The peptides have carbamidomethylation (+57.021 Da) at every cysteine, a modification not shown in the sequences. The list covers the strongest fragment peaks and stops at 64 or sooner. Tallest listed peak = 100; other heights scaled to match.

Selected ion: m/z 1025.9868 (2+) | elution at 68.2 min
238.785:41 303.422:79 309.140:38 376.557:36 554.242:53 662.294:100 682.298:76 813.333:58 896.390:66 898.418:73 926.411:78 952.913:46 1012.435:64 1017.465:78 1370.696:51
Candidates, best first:
1. MVADHQMLLNHVGDDDLK (very likely, 90%)
Mods: none
Calculated monoisotopic mass: 2049.9612 Da
Precursor error: -1.0 ppm
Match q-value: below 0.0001
Protein: DUF3231 family protein (BATR1942_00400, A0ABN3Z5Q1)
Position in protein: 31-48
Protein's organism: Bacillus atrophaeus
Annotated peaks: {"554.242": "b_5", "662.294": "y_6", "682.298": "b_6", "813.333": "b_7", "896.390": "b_16^2", "898.418": "y_8", "926.411": "b_8", "952.913": "b_17^2", "1017.465": "parent-NH3^2"}

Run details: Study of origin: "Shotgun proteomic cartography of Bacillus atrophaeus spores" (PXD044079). The sample material stems from Bacillus atrophaeus ATCC 9372. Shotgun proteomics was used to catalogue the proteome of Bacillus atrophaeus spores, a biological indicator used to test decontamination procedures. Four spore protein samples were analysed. Protein digestion was performed with trypsin. What were the spectra measured on? Q Exactive HF.